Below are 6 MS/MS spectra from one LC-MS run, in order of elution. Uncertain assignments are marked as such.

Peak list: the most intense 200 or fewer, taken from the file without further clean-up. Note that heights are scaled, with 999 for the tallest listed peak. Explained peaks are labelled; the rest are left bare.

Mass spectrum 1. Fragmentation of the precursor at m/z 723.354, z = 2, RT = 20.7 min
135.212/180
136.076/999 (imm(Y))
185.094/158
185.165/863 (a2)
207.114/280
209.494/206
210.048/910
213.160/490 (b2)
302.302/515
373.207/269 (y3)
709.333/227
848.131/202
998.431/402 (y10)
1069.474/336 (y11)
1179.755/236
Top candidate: VLYASGYSSGSPEK selected as M+1
Estimated confidence: 90%
Close rivals: nothing close
Cleavages seen: 4 of 13

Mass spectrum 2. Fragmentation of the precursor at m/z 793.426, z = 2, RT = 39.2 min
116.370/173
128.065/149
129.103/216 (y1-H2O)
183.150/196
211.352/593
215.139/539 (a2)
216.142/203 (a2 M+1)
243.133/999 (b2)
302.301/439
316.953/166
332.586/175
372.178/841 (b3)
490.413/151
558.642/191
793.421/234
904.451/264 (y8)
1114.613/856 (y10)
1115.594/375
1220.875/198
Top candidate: IEEVPLVVDDSIEK selected as M+1
Estimated confidence: 85%
Close rivals: nothing close
Cleavages seen: 4 of 13

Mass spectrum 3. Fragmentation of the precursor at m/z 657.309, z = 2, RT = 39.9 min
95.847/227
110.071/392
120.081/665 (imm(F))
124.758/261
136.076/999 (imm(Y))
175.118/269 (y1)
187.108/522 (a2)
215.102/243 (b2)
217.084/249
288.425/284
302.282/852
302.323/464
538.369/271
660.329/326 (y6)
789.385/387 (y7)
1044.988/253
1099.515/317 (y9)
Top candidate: DVYFELN(+0.98)GEAR
Estimated confidence: 35%
Close rivals: nothing close

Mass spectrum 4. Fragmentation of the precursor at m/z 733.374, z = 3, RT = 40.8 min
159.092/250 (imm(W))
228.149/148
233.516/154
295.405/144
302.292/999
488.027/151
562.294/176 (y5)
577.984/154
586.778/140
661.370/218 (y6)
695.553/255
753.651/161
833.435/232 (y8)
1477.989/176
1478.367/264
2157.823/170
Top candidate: HQQEVLSWVEQTAVSQATR selected as M+1
Estimated confidence: 60%
Close rivals: nothing close

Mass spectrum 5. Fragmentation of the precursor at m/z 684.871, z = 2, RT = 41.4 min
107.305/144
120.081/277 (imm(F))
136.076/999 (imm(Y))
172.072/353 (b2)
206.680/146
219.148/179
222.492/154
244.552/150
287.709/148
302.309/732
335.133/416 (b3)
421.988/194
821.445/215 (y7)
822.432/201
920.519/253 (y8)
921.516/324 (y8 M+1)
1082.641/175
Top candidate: GNYIVSLNNFVK selected as M+1
Estimated confidence: 85%
Close rivals: nothing close
Cleavages seen: 4 of 11

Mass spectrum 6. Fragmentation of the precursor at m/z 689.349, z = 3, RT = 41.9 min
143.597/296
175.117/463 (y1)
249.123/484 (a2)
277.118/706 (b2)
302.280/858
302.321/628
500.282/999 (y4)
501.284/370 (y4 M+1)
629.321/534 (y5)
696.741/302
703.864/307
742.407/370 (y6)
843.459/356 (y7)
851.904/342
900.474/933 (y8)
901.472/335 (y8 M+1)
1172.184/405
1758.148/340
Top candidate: FEEINSVAFQGTIEPVER selected as M+1
Estimated confidence: 90%
Close rivals: nothing close
Cleavages seen: 7 of 17

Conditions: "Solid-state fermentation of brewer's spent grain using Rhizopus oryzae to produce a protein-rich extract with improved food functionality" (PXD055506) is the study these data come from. Organisms in this study: Hordeum vulgare and Rhizopus arrhizus. Sample details: treatment: solid-state fermentation with Rhizopus oryzae; material: brewer's spent grain. Protease for the digest: trypsin. Data were collected with HCD fragmentation on Q Exactive HF.